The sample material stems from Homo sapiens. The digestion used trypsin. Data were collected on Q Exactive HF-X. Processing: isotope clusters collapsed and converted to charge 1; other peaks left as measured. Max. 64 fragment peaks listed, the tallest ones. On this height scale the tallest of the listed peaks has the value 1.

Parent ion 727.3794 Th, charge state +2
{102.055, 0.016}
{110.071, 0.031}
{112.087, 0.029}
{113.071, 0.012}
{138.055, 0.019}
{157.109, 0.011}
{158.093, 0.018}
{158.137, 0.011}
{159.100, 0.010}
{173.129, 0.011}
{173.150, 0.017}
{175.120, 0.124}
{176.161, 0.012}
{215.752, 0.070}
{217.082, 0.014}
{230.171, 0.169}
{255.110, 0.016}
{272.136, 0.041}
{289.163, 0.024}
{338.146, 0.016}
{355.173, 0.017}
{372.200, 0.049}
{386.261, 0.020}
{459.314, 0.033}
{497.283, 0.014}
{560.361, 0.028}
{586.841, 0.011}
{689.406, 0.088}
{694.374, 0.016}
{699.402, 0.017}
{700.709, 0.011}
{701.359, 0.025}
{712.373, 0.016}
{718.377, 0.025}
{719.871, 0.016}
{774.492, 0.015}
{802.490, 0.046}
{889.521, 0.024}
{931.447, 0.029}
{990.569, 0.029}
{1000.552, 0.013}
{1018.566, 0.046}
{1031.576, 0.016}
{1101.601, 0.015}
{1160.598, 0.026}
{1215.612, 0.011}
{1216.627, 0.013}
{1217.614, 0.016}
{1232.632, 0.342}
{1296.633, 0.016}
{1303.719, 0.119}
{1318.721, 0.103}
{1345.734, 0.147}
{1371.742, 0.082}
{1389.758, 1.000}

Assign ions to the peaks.
102.055: imm E, 112.087: imm R-NH3, 157.109: y1-H2O, 158.093: y1-NH3, 175.120: y1, 230.171: tag ion, 272.136: y2-NH3, 289.163: y2, 372.200: y3-CH4SO, 459.314: b2, 560.361: b3, 689.406: b4, 701.359: y6-CH4SO, 718.377: precursor-H2O++, 774.492: a5, 802.490: b5, 889.521: b6, 931.447: y8-CH4SO, 990.569: a7, 1000.552: b7-H2O, 1018.566: b7, 1101.601: b8-CH4SO

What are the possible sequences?
TK(tmt)TEISEM(ox)NR (confidence 99%)

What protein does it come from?
Keratin, type II cytoskeletal 8 (KRT8, P05787), residues 303 to 312.

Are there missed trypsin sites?
The chain stayed uncut after K2, which makes 1.

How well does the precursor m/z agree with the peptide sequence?
The error is -0.2 ppm relative to the theoretical m/z of 727.3795.